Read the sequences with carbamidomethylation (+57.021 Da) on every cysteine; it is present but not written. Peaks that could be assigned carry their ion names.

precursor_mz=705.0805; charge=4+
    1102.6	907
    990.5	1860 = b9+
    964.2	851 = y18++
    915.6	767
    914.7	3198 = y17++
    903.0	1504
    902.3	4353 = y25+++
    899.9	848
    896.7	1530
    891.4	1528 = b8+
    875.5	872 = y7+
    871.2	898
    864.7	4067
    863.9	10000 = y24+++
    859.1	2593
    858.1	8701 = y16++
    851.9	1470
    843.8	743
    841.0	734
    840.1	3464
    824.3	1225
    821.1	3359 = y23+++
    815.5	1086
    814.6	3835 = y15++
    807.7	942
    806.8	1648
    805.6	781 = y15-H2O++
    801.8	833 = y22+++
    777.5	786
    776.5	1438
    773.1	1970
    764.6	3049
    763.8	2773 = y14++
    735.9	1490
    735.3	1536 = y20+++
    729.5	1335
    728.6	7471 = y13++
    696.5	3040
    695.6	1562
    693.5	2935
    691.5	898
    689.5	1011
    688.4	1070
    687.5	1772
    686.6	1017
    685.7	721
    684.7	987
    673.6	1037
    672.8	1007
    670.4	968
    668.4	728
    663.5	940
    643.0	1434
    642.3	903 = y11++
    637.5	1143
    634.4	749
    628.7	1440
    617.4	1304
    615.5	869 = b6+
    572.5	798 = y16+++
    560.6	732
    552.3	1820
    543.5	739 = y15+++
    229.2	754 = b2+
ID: IDEGSIFEVLSTAGDTHLGGEDFDHR
Probability correct: 99%
Modified residues: none
Formula: C121H181N33O45
Theoretical neutral mass: 2816.2889 Da
Precursor mass error: +1.4 ppm
Intensity explained: 47%
Backbone bonds with an ion: 13 of 25
Source protein: Heat shock protein 70 B2 (CGI_10003417, K1PJB0)
Residues: 213-238
Taxon: Magallana gigas
Precursor neutral mass: 2816.293 Da

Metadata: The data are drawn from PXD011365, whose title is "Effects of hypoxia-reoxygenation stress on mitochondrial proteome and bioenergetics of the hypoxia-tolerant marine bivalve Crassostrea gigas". Sample species: Magallana gigas. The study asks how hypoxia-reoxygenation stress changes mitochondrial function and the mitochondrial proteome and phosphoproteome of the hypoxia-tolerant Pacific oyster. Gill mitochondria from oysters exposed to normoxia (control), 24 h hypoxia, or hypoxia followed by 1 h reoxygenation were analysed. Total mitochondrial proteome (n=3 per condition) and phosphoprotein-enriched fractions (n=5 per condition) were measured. Sample details: material: gill mitochondria; extract: phosphoprotein-enriched mitochondrial proteins. The digesting enzyme was trypsin. MS2 resolution: low (0.5 m/z tolerance).